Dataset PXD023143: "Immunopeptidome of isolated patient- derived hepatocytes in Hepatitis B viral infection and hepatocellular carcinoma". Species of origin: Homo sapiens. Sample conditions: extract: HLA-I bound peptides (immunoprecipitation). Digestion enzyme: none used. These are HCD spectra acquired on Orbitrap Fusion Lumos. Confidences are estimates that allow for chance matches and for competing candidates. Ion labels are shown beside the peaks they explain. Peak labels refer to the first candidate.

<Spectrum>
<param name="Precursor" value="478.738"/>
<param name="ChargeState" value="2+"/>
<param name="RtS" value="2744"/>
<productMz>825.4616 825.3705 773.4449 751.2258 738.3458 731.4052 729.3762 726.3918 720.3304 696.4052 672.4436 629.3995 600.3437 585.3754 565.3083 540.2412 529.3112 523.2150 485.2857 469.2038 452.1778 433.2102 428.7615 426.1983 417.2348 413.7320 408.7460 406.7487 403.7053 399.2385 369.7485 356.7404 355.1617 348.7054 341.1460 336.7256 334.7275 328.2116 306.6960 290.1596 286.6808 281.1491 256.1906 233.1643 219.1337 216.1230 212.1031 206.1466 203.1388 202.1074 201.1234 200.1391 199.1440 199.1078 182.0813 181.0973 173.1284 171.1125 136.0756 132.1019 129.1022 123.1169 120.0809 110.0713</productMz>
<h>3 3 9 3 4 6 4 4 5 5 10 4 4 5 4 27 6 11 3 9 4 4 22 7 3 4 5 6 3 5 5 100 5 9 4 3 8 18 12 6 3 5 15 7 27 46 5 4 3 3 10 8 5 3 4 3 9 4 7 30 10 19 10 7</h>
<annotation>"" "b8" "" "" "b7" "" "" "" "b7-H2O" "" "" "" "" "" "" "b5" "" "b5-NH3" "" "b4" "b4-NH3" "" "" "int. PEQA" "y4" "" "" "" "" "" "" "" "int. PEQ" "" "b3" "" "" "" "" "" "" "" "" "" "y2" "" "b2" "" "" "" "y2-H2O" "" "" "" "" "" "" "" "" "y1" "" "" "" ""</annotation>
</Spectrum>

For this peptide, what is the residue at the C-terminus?
Residue: leucine or isoleucine (L/I).

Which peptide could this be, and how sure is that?
NPEQAPTSL
Probability: 99%
Other contenders: none found

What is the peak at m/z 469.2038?
The ion b4 accounts for m/z 469.2038: the first 4 residues (NPEQ), charge 1+.

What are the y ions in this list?
y1, y2 and y4.